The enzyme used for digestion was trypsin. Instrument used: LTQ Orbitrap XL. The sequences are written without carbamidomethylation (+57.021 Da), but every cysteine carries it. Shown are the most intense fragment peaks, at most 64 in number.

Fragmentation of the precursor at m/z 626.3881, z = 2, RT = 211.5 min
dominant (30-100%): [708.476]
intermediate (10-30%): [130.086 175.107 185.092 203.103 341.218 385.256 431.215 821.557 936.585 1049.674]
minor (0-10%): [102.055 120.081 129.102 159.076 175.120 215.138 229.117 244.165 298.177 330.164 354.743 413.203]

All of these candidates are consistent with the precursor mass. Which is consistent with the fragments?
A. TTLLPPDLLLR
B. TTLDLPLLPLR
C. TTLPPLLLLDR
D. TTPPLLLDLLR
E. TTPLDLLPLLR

B (TTLDLPLLPLR).

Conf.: confident
Annotated peaks:
175.120,y1
385.256,y3
708.476,y6
354.743,y6^2+
821.557,y7
936.585,y8
1049.674,y9
203.103,b2
431.215,b4
185.092,b2-H2O
298.177,b3-H2O
413.203,b4-H2O
175.107,a2
215.138,internal TL
229.117,internal LD
330.164,internal TLD